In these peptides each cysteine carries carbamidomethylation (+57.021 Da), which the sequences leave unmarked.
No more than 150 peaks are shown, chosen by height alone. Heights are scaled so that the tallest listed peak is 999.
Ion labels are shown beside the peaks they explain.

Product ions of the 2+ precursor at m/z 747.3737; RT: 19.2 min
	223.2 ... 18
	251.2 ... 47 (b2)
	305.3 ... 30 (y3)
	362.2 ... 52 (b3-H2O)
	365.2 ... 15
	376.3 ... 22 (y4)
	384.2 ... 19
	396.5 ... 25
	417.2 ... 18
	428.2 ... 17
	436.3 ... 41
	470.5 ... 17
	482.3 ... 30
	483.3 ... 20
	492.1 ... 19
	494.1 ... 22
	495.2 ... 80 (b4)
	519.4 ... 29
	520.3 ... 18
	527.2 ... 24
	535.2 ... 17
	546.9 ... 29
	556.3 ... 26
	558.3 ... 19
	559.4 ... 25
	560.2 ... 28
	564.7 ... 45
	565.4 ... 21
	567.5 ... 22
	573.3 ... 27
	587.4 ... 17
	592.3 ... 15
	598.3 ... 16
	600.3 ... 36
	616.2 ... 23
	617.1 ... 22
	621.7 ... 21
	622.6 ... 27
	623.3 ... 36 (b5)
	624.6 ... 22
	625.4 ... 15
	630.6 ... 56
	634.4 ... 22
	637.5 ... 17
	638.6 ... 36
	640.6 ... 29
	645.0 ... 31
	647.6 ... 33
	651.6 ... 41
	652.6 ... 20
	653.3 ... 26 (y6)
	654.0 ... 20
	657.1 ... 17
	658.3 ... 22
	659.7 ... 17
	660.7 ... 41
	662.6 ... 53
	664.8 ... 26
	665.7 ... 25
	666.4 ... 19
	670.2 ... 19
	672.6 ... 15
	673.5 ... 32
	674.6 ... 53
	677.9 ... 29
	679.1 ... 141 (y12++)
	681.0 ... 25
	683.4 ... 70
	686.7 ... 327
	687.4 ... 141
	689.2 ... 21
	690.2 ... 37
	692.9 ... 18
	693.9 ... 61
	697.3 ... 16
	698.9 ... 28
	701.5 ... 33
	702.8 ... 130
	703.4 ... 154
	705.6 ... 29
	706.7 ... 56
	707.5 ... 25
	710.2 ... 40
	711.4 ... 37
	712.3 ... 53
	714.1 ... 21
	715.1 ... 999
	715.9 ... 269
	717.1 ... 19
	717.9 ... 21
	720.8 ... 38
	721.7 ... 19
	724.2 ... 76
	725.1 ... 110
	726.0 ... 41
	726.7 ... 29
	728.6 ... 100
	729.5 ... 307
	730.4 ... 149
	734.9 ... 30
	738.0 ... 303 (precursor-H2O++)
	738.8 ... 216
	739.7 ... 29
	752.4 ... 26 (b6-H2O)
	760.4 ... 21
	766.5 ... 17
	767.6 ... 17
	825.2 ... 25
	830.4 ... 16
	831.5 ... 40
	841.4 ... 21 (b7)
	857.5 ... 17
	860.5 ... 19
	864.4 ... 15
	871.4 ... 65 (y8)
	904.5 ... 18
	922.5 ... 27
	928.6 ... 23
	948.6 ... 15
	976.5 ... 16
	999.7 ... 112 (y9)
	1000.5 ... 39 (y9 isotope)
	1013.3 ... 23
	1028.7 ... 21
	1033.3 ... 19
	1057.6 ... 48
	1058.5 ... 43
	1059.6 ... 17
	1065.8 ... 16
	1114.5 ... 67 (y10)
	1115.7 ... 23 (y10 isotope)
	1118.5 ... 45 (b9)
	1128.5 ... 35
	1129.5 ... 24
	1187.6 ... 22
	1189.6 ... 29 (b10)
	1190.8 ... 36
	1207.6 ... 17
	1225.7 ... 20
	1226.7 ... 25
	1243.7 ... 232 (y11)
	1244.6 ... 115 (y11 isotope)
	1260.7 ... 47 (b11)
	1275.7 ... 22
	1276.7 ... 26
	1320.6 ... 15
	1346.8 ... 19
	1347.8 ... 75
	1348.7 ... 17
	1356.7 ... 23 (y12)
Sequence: HIEDKFANYAASK, probability 99%
PTMs: none
Monoisotopic mass: 1492.7310 Da
Bonds covered: 9 of 12
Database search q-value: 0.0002
Protein's organism: Staphylococcus aureus
Neutral mass: 1492.733 Da
Stretches of unproven order: F6-A7, N8-Y9, S12-K13

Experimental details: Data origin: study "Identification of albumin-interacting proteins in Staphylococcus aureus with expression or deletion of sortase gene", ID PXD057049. Sample: Staphylococcus aureus. Experimental condition: genotype: srtA deletion; treatment: albumin bait; extract: albumin pull-down. Proteins were cut into peptides with trypsin. The measurements used LTQ Orbitrap Elite as the mass spectrometer and CID for fragmentation. Expect fragment mass errors of up to 0.5 m/z.